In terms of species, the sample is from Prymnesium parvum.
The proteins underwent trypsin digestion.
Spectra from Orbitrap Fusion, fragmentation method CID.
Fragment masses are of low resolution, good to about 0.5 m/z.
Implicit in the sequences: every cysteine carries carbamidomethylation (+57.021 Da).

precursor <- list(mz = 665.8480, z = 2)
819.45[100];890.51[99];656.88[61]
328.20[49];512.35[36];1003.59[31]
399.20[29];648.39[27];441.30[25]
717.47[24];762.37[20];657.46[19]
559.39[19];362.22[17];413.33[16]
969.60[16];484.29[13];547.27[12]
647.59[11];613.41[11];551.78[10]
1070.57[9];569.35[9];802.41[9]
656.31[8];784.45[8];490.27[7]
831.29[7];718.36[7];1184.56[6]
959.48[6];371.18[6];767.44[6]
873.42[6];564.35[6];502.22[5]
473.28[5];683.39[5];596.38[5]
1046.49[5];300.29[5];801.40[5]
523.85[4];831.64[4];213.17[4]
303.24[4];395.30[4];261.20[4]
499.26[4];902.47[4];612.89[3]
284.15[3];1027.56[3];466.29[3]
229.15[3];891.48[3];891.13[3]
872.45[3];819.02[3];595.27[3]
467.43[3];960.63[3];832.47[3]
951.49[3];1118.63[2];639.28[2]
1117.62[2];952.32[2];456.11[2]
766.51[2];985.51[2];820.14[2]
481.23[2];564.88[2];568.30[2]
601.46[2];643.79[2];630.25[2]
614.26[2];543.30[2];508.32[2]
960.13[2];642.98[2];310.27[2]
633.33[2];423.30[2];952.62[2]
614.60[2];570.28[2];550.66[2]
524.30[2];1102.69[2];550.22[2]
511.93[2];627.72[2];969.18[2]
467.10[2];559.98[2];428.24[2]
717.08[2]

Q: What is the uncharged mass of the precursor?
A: Mass (neutral) 1329.681 Da, computed as (m/z − 1.00728) × 2.

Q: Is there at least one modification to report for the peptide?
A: None.

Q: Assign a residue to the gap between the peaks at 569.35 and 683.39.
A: Peak-to-peak difference 114.04; matches asparagine (N), residue mass 114.04.

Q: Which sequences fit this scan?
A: LDVIAGNTGQTNK (confidence 99%)

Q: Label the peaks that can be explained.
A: 819.45: y8 | 890.51: y9 | 656.88: p-H2O++ | 328.20: b3 | 512.35: b5 | 1003.59: y10 | 648.39: y6 | 441.30: b4 | 762.37: y7 | 362.22: y3 | 413.33: a4 | 969.60: b10 | 484.29: a5 | 547.27: y5 | 551.78: y11++ | 1070.57: b11 | 569.35: b6 | 802.41: y8-NH3 | 784.45: b8 | 490.27: y4 | 1184.56: b12 | 767.44: b8-NH3 | 873.42: y9-NH3 | 473.28: y4-NH3 | 683.39: b7 | 300.29: a3 | 801.40: y8-H2O | 261.20: y2 | 229.15: b2 | 872.45: y9-H2O | 951.49: b10-H2O | 766.51: b8-H2O | 985.51: y10-H2O | 630.25: y6-H2O | 423.30: b4-H2O | 570.28: b6 isotope

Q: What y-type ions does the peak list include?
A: y2, y3, y4, y5, y6, y7, y8, y9, y10 and y11.